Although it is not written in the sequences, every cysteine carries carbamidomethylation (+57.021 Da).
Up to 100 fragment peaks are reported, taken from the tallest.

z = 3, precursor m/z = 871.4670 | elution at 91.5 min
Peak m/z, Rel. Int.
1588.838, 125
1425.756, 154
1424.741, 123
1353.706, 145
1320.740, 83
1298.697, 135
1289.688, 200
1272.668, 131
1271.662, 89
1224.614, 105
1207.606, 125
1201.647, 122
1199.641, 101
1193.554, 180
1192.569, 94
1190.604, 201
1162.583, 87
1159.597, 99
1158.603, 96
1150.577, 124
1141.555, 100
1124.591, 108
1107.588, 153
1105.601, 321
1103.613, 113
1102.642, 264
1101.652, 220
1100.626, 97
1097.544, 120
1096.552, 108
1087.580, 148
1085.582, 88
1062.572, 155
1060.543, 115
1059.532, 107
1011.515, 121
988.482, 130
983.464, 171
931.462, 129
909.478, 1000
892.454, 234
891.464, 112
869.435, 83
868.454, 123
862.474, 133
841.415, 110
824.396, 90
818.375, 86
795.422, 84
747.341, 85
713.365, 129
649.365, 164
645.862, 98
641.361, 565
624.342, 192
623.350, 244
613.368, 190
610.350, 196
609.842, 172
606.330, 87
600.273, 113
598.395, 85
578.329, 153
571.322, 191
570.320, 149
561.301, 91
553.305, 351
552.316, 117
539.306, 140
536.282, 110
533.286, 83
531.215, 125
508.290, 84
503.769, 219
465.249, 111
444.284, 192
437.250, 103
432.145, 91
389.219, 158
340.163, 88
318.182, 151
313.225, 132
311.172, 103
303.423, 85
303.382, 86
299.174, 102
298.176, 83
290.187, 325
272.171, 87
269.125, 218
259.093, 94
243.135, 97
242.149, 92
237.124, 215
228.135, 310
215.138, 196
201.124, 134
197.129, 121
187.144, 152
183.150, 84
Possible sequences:
- LGGLTQAPGNPVLAVQINQDKNFAF (confidence 90%)
Mods: none
Molecular formula: C118H186N32O35
Intensity explained: 37%
Bonds covered: 10 of 24
From protein: Splicing factor U2AF 65 kDa subunit (U2AF2, P26368)
Specificity: one end was not made by the enzyme
Order taken from the database: L1-G3, L4-Q6, P8-G9, P11-V12, L13-V15, N18-F23, A24-F25
Peak identities: 228.135 b3; 237.124 y2; 269.125 int(PGN); 299.174 int(AVQ); 311.172 int(NPV); 340.163 int(APGN); 465.249 int(PGNPV); 552.316 b6-H2O; 553.305 b6-NH3; 570.320 b6; 578.329 int(PGNPVL); 613.368 a7; 623.350 b7-H2O; 624.342 b7-NH3; 641.361 b7; 795.422 b9; 891.464 b10-H2O; 892.454 b10-NH3; 909.478 b10; 983.464 y8; 1087.580 b12-H2O; 1096.552 y9; 1105.601 b12; 1201.647 b13-NH3; 1224.614 y10; 1588.838 y14-H2O

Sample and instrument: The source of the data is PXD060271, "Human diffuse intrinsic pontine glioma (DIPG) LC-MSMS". The sample was obtained from Homo sapiens. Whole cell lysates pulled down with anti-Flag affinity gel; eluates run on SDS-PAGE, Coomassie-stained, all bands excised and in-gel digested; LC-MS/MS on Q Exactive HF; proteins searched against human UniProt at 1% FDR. The sample: material: cells; extract: anti-Flag immunoprecipitation. The digesting enzyme was trypsin. The mass spectrometer used was Q Exactive HF, with HCD as the fragmentation method.